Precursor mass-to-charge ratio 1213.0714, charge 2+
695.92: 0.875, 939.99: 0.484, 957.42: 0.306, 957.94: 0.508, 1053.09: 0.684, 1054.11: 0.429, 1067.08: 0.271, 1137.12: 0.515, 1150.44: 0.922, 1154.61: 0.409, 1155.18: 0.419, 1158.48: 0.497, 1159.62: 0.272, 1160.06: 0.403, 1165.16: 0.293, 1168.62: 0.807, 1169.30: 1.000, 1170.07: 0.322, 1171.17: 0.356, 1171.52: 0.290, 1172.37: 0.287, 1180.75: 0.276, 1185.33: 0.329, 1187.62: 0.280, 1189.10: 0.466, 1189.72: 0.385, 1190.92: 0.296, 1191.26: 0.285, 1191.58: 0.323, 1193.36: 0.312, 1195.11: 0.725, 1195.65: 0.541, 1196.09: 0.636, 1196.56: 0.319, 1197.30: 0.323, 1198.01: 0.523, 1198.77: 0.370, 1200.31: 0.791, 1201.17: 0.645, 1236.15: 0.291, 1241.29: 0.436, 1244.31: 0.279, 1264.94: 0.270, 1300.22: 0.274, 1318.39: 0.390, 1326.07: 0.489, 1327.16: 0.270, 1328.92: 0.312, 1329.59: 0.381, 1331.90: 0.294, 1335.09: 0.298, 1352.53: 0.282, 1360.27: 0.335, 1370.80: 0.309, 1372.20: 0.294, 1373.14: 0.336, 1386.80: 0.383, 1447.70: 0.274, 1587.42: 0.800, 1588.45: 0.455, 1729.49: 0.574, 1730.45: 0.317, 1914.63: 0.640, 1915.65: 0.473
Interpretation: [TMT6plex]-FSTMPFLFC[Carbamidomethyl]NINNVC[Carbamidomethyl]NFA
Estimated confidence: medium, 65%
Alternative assignments: something else (very low, 35%)
Observed mass: 2424.128 Da
Fragment matches:
m/z 1372.20: y11
m/z 1729.49: y14 +PFL
m/z 695.92: b4
m/z 1053.09: b7 +PFL
m/z 1200.31: b8 +F
m/z 1360.27: b9 +C[Carbamidomethyl]
m/z 1587.42: b11 +NI
m/z 1914.63: b14 +NNV
m/z 1054.11: b7 isotope
m/z 1201.17: b8 isotope
m/z 1588.45: b11 isotope
m/z 1730.45: y14 isotope
m/z 1915.65: b14 isotope

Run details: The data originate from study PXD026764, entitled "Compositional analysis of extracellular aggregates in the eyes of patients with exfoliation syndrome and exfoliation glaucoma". Organism(s): Homo sapiens. Protease: trypsin. Which instrument and fragmentation? Orbitrap Fusion and CID. Expect fragment mass errors of up to 0.5 m/z.